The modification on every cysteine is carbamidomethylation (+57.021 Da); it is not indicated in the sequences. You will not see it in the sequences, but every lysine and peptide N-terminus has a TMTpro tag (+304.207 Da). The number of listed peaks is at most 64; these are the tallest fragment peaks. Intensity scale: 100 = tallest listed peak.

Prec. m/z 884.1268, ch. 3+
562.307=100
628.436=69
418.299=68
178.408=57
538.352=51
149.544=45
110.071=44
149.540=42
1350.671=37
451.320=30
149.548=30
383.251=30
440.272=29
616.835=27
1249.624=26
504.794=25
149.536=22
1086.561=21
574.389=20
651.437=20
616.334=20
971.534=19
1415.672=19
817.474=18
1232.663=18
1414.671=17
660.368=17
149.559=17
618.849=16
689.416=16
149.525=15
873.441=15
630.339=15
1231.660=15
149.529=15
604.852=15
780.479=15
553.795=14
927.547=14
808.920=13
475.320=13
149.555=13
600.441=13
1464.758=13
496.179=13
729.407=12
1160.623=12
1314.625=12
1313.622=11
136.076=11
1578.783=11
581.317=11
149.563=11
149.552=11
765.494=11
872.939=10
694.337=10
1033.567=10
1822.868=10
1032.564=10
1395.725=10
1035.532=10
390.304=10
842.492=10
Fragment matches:
mz,ion
110.07,imm. H
136.08,imm. Y
383.25,b4++
390.30,a1+
418.30,b1+
440.27,b5++
496.18,int. HNED
504.79,b6++
553.80,b7-NH3++
562.31,b7++
600.44,a3+
618.85,b8++
628.44,b3+
630.34,y5-CH4SO+
660.37,b9-H2O++
694.34,y5+
729.41,y6-CH4SO+
765.49,b4+
842.49,y7-CH4SO+
872.94,b12++
873.44,b12++ 13C
971.53,y8-CH4SO+
1035.53,y8+
1086.56,y9-CH4SO+
1249.62,y10-CH4SO+
1313.62,y10+
1314.63,y10+ 13C
1350.67,y11-CH4SO+
1414.67,y11+
1415.67,y11+ 13C
1578.78,y13-CH4SO+
Candidate: IPIHNEDITYDELVLMM[Oxidation]QR (0.70); alternatively IPIHNEDITYDELVLM[Oxidation]MQR (0.30)
Localization is not certain.
Organism: Homo sapiens
Probable co-eluting peptide: GIVDQSQQAYQEAFEISK/3 at m/z 883.80, with y1+ 451.32, b2+ 475.32, y2+ 538.35, b3+ 574.39, y3+ 651.44, b4+ 689.42, y4+ 780.48, b5+ 817.47, y5+ 927.55, b7+ 1032.56, b8+ 1160.62, b9+ 1231.66

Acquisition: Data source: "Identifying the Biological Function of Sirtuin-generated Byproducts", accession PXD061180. Sample origin: Homo sapiens. The sample: strain: HCT116; material: cell lysate; extract: soluble fraction after 48-58 °C heat gradient; multiplexed treatments: water control, O-acetyl-ADP-ribose, ADP-ribose, nicotinamide, NAD, AMP (1 mM each). Proteins were cut into peptides with trypsin. Fragmentation was carried out by HCD, with Orbitrap Fusion Lumos as the instrument.